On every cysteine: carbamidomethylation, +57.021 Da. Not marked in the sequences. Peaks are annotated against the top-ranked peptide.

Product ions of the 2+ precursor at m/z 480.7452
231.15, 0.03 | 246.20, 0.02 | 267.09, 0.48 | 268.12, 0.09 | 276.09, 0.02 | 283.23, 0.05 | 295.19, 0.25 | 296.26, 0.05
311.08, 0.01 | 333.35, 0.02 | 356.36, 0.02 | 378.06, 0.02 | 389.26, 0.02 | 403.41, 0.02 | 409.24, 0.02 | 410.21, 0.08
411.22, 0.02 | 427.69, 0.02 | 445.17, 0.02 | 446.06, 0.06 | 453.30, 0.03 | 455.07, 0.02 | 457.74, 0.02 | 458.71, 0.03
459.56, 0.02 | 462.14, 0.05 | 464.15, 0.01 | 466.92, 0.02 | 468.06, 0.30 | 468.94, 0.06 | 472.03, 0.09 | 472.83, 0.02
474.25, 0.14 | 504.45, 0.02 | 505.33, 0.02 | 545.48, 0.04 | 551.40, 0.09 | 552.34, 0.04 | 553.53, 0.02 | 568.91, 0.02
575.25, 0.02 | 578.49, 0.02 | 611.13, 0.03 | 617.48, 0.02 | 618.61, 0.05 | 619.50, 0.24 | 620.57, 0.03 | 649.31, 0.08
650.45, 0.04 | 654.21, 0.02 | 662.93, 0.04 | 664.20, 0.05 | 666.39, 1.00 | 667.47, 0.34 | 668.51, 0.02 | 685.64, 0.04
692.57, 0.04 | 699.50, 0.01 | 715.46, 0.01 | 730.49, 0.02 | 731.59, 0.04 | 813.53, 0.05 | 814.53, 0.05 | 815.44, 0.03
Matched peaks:
551.40	y5
666.39	y6
813.53	y7
295.19	b2
410.21	b3
552.34	b5
649.31	y6-17
267.09	a2
453.30	a4
472.03	p-18^2
411.22	b3+i
553.53	b5+i
650.45	y6-17+i
667.47	y6+i
Assignment: FFDAAYVK
Posterior probability: 0.99
Elemental formula: C48H65N9O12
Monoisotopic mass: 959.4753 Da
Precursor mass error: +0.6 ppm
Matched intensity: 56%
Protein's organism: Eubacterium limosum
Order taken from the database: Y6-K8

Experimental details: Sample: Eubacterium limosum. Sample details: strain: ATCC 8486; genome: CP019962.1; material: cells; treatment: gamma-butyrobetaine as growth substrate; dose: 50 mM; medium: defined anaerobic low salt medium. Enzyme used for proteolysis: trypsin. The experiment used Orbitrap Fusion as its mass spectrometer. Expect fragment mass errors of up to 0.5 m/z.